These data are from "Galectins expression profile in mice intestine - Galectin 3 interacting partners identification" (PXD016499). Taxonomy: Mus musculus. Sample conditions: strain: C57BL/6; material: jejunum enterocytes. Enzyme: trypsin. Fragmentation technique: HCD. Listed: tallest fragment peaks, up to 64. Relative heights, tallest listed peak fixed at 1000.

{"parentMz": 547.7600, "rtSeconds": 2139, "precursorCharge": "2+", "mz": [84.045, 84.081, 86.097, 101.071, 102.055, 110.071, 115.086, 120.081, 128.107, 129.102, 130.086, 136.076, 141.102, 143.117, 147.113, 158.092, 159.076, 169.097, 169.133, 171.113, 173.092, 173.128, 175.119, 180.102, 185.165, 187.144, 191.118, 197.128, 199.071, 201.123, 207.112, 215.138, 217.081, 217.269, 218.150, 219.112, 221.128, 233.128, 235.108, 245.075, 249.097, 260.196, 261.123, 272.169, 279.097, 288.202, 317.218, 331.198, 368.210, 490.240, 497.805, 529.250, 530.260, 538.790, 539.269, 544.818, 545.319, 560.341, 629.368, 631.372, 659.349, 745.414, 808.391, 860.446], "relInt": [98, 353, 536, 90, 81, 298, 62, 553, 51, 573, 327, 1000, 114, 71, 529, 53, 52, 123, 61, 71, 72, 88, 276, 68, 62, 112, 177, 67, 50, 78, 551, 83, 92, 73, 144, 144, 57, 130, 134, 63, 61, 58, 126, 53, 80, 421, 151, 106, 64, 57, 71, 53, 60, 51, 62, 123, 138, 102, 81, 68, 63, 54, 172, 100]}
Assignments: 84.045 [immonium E-H2O], 84.081 [immonium K-NH3], 86.097 [immonium L/I], 102.055 [immonium E], 120.081 [immonium F], 129.102 [y1-H2O], 130.086 [y1-NH3], 147.113 [y1], 217.081 [a2], 245.075 [b2], 260.196 [y2], 317.218 [y3], 368.210 [y6²⁺], 490.240 [y8²⁺]
Best match: DEDFRDGLK, probability 0.98
Formula: C46H71N13O18
Error: +1.3 ppm
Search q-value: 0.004
Protein: Alpha-actinin-4 (Actn4, P57780)
Taxon: Mus musculus
Measured neutral mass: 1093.505 Da
Termini: one end was not made by the enzyme
Stretches of unproven order: F4-D6